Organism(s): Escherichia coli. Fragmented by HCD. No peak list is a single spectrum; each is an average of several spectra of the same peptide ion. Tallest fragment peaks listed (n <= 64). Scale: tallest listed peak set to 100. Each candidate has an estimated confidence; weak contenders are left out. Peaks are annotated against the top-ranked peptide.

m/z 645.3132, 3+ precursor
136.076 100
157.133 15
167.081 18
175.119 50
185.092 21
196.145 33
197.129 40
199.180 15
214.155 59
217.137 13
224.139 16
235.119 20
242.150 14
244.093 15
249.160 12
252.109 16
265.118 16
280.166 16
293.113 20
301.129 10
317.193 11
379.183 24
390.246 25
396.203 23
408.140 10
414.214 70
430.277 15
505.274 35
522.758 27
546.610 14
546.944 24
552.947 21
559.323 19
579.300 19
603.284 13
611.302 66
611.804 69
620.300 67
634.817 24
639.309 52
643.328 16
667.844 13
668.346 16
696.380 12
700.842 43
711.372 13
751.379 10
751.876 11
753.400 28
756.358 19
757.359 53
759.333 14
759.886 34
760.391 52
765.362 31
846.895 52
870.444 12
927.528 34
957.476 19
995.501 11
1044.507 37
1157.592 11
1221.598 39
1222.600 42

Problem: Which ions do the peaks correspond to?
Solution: 136.076 is imm Y, 175.119 is y1, 214.155 is a2, 224.139 is b2-H2O, 242.150 is b2, 244.093 is int DQ, 265.118 is int YE-CO, 293.113 is int YE, 379.183 is y6++, 390.246 is y3, 408.140 is int YED, 505.274 is y4, 522.758 is y9++, 579.300 is y10++, 620.300 is y5, 634.817 is y11-NH3++, 639.309 is p-H2O+++, 643.328 is y11++, 700.842 is y12++, 756.358 is y13-H2O++, 757.359 is y6, 759.333 is b6-H2O, 765.362 is y13++, 846.895 is y14++, 870.444 is y7, 957.476 is y8, 1044.507 is y9, 1157.592 is y10

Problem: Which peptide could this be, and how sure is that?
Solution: QIYEDQLSSLHN[+0.9840]DSKR
Certainty: 99%

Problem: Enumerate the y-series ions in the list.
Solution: y1, y3, y4, y5, y6, y7, y8, y9, y10, y11, y12, y13 and y14.

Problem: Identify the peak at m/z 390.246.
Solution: For m/z 390.246, the assignment is y3: the last 3 residues (SKR), charge 1+.